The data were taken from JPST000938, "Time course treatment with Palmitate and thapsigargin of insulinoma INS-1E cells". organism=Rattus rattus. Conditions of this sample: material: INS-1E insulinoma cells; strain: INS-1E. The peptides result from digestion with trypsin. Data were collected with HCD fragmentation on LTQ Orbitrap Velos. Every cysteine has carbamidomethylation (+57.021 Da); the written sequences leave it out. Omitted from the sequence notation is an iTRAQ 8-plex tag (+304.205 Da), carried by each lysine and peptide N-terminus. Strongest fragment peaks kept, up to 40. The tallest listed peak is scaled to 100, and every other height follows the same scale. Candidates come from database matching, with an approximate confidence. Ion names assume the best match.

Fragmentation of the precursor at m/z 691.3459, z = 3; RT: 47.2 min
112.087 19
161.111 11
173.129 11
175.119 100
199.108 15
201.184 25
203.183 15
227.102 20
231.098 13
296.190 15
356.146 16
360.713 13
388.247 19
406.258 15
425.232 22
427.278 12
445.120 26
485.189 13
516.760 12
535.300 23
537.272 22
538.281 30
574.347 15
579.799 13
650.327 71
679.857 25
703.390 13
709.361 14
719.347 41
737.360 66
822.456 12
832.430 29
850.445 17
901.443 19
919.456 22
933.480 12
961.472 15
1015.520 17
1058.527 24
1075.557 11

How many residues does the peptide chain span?
It has 14 residues.

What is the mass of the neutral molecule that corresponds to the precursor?
Subtract 1.00728 from the m/z and multiply the result by 3: 2071.016 Da.

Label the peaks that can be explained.
175.119 is y1 +R, 296.190 is y4++ +FLR, 360.713 is y5++ +E, 425.232 is y6++ +E, 1075.557 is y8 +PE, 538.281 is y8++, 406.258 is b1 +T, 535.300 is b2 +E, 650.327 is b3 +D, 737.360 is b4 +S, 850.445 is b5 +L, 427.278 is y3-NH3, 574.347 is y4-NH3, 703.390 is y5-NH3, 961.472 is y7-NH3, 1058.527 is y8-NH3, 719.347 is b4-H2O, 832.430 is b5-H2O, 933.480 is b6-CH4SO, 709.361 is a4, 822.456 is a5, 199.108 is internal PE-CO, 227.102 is internal PE, 356.146 is internal PEE, 485.189 is internal PEEE, 112.087 is imm(R-NH3)

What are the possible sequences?
TEDSLM(+15.99)PEEEFLRR
Confidence: secure

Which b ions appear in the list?
b1, b2, b3, b4 and b5.